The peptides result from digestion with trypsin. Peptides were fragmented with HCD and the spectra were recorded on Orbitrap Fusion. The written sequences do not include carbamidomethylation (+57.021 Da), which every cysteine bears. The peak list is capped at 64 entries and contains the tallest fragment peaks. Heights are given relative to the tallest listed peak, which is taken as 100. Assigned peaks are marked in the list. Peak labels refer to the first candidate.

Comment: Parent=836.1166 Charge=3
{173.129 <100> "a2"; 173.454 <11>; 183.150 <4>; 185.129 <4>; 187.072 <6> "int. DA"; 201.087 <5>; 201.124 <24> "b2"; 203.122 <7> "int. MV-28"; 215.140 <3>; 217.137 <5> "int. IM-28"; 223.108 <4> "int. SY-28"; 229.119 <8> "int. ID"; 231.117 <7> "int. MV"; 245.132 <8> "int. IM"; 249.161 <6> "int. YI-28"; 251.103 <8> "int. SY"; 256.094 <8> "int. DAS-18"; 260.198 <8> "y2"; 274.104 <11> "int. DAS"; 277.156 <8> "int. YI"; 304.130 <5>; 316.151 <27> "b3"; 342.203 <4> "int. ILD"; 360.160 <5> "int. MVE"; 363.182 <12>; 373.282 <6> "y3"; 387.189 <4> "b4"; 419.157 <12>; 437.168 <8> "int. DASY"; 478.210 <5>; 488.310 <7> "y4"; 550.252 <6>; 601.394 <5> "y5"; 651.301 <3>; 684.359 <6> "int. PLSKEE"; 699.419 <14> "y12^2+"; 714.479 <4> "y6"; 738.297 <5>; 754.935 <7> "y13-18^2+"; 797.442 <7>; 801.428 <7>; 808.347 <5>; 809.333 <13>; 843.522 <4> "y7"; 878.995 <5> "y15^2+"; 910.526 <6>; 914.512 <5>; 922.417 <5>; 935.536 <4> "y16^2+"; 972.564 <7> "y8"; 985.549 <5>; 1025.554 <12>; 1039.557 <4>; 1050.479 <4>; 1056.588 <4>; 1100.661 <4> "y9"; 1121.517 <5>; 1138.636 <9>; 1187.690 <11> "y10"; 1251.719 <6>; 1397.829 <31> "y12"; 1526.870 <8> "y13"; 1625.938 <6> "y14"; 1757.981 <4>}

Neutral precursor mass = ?
The neutral mass is 2505.328 Da, from (m/z − 1.00728) × 3.

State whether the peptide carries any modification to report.
No.

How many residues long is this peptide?
The peptide is 22 residues long.

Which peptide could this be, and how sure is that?
SIDASYIMVEPLSKEEILDLLK
Estimated probability: 99%
Close rivals: nothing close